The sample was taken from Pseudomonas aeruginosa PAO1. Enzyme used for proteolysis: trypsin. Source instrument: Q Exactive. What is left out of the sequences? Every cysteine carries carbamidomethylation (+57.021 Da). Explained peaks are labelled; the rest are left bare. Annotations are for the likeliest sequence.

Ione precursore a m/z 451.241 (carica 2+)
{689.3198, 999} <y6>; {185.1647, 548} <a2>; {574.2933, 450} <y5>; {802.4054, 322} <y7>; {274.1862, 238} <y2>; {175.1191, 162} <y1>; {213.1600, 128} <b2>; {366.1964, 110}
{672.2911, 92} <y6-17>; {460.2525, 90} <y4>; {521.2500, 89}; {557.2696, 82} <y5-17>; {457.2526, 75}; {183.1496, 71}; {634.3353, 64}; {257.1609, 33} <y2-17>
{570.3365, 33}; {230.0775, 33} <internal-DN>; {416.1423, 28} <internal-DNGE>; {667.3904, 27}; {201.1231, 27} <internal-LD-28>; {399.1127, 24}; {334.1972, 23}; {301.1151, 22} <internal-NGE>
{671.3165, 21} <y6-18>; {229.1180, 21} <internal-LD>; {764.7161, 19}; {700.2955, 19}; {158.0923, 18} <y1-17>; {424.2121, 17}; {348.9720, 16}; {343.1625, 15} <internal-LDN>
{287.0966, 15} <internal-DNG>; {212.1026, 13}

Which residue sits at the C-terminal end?
Arginine (R)

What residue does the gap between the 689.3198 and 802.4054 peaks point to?
The separation is 113.0856, consistent with leucine or isoleucine (L/I) at residue mass 113.0841.

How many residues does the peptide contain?
The peptide has 8 residues.

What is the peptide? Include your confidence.
VLDNGEVR
Conf.: 0.99